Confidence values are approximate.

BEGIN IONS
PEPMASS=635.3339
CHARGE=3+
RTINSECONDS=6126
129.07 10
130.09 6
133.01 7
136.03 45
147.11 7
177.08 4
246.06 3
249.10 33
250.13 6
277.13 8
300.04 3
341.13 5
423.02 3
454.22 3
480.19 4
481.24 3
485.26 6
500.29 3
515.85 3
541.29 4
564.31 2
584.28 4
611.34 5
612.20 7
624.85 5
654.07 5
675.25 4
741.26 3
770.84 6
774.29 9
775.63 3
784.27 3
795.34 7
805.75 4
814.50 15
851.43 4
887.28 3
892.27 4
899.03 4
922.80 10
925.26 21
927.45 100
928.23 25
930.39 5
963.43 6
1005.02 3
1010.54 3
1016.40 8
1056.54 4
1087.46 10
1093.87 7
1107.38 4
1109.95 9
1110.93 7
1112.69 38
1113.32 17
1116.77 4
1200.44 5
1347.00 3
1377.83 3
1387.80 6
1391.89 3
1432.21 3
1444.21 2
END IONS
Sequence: YISPDKLAELYMSFVK, 0.99
Mods: none; Molecular formula: C90H138N18O25S; Error: -0.1 ppm; Cleavages seen: 11 of 15; Stretches of unproven order: Y1-I2, P4-K6, S13-F14
Matched peaks: 136.03 is imm Y; 249.10 is a2; 814.50 is y14^2; 1087.46 is y9; 129.07 is y1-18; 774.29 is y6; 277.13 is b2; 1016.40 is y8; 147.11 is y1; 770.84 is y13^2; 1200.44 is y10; 611.34 is y5; 480.19 is y4; 246.06 is y2; 887.28 is y7

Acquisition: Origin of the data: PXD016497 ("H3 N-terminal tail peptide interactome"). Source species: Xenopus laevis. Sample details: material: egg extract; extract: biotinylated H3.3 N-terminal tail peptide pull-down, streptavidin beads. Proteins were subjected to digestion with trypsin. Fragment spectra were generated by HCD and measured on Orbitrap Fusion. Fragments were measured at unit resolution, so match them within 0.5 m/z.